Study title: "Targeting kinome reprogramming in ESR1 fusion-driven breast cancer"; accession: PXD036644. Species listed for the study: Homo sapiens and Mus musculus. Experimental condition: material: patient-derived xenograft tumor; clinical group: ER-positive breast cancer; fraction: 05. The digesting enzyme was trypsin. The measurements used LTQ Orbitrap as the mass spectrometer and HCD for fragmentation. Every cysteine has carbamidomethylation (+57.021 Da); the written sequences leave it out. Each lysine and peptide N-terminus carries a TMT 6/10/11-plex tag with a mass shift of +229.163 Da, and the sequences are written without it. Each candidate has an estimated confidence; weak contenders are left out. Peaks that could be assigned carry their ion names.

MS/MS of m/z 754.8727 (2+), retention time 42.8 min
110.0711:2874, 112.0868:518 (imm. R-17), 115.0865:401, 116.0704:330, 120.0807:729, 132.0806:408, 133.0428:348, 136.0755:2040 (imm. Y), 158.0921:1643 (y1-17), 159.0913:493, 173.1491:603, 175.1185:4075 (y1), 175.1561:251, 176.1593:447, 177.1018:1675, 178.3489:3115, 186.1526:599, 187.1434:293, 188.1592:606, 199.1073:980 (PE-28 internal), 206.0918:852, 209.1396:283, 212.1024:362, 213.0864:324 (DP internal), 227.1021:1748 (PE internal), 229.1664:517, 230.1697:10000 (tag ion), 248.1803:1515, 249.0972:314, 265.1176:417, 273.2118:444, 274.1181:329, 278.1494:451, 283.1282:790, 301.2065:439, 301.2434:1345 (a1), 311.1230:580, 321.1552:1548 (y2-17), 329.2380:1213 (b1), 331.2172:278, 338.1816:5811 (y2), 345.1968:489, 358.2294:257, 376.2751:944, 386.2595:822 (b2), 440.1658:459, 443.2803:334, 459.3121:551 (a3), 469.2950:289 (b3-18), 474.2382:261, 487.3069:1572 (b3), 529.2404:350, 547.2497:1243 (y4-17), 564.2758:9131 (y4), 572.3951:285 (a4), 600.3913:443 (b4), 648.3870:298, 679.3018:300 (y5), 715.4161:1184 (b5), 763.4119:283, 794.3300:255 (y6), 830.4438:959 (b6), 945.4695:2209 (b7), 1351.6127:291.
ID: VGTIDDDPEYR (99%)
Elemental formula: C62[13C]4H102N15[15N]O24
Precursor error: -3.2 ppm
Matched intensity: 67%
Cleavages seen: 9 of 10
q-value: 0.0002
Protein: Regulator of nonsense transcripts 3B (UPF3B, Q9BZI7)
Protein's organism: Homo sapiens
Measured neutral mass: 1507.731 Da